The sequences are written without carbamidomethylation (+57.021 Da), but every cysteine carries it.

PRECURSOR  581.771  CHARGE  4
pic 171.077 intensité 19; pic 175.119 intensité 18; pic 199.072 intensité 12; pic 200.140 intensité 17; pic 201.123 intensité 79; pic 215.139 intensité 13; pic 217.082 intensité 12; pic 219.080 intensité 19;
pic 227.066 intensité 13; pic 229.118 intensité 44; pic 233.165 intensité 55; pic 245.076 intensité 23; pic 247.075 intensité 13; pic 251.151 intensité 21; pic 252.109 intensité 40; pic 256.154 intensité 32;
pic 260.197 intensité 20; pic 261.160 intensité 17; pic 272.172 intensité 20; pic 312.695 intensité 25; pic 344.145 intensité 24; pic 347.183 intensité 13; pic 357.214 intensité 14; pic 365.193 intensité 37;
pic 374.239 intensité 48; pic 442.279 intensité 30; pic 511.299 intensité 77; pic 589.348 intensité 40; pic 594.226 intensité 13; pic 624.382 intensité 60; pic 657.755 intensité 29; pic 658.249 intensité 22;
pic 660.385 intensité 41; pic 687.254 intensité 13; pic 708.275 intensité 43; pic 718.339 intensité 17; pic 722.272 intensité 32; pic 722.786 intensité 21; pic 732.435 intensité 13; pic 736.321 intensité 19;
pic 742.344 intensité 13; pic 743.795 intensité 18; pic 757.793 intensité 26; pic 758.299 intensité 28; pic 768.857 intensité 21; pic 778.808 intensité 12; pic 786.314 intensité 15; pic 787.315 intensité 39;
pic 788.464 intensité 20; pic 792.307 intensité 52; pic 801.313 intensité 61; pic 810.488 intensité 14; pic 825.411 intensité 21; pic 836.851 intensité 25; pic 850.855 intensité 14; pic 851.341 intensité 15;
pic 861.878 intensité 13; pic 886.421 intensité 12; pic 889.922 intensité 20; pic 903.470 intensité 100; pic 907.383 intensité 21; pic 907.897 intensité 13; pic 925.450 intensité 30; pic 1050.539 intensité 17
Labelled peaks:
- a2, 201.123
- b2, 229.118
- y4²⁺, 256.154
- y2, 260.197
- y5²⁺, 312.695
- b3, 344.145
- y3-NH3, 357.214
- internal-LHN, 365.193
- y3, 374.239
- y4, 511.299
- y5, 624.382
- y12²⁺, 718.339
- y19³⁺, 742.344
- y13²⁺, 768.857
- y7, 810.488
- y14²⁺, 825.411
- y15²⁺, 889.922
- y16²⁺, 925.450
Sequences that fit: {"VEDMAELTCLNEASVLHNLK with a calcium ion in place of two protons (+37.947 Da) (unlocalised)": 0.90}

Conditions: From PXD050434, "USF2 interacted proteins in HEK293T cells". The sample was sourced from Homo sapiens. Sample conditions: strain: HEK293T; material: cells; genotype: overexpression of GFP-USF2; treatment: GFP-Trap pull-down (bait GFP-USF2); extract: GFP-Trap eluate. Cleavage enzyme: trypsin. Note that the data were acquired on Orbitrap Exploris 240 with HCD fragmentation.